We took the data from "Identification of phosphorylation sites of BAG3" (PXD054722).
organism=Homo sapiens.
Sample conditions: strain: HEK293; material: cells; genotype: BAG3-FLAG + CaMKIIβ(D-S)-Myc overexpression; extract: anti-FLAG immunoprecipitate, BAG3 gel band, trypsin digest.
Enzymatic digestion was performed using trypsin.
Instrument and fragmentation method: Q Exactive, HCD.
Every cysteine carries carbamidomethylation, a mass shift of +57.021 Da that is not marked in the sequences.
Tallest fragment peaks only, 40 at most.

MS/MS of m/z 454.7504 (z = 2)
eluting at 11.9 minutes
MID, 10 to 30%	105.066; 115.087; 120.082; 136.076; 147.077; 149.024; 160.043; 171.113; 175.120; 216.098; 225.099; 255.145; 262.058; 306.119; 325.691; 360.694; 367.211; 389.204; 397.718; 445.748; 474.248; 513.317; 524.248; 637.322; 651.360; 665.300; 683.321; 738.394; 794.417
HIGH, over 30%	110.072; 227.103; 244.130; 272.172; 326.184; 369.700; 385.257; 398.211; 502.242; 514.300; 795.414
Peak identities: imm(H) (110.072), y1 (175.120), y5^2 (326.184), a3 (367.211), y3 (385.257), p-H2O^2 (445.748), y4 (514.300), b4 (524.248), y5 (651.360)
Call: KEHQ[Deamidated]PLR (confidence 0.90)
Modifications: deamidation on Q4
Molecular formula: C39H65N13O12
Theoretical neutral mass: 907.4876 Da
Share of listed intensity explained: 34%
Bonds covered: 4 of 6
Protein's organism: Homo sapiens
Measured neutral mass: 907.486 Da